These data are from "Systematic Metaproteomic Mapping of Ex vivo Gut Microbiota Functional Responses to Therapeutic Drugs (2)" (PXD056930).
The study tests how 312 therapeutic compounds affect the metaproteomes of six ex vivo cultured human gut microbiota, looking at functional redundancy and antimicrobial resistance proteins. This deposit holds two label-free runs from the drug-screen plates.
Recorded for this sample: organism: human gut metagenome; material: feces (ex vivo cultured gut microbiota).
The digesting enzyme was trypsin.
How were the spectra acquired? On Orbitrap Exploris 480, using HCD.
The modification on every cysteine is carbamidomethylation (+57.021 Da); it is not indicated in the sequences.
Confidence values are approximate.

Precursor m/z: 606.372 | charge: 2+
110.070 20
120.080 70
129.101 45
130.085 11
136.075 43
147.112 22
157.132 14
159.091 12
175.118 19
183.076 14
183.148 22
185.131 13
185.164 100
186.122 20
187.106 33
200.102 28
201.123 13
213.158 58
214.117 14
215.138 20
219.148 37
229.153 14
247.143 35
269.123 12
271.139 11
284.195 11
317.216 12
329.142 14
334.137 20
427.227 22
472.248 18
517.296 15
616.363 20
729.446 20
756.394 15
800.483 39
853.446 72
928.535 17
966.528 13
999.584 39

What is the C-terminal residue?
K, lysine.

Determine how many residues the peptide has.
It has 12 residues.

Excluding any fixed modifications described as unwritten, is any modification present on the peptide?
No, none to report.

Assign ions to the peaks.
* 129.101 = y1-H2O+
* 130.085 = y1-NH3+
* 147.112 = y1+
* 185.164 = a2+
* 213.158 = b2+
* 271.139 = internal-AQA
* 284.195 = b3+
* 317.216 = y3+
* 517.296 = y5+
* 616.363 = y6+
* 729.446 = y7+
* 800.483 = y8+
* 928.535 = y9+
* 999.584 = y10+

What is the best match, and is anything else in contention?
VLAQAIVAEGLK
Confidence: 0.99

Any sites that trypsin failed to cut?
No, none.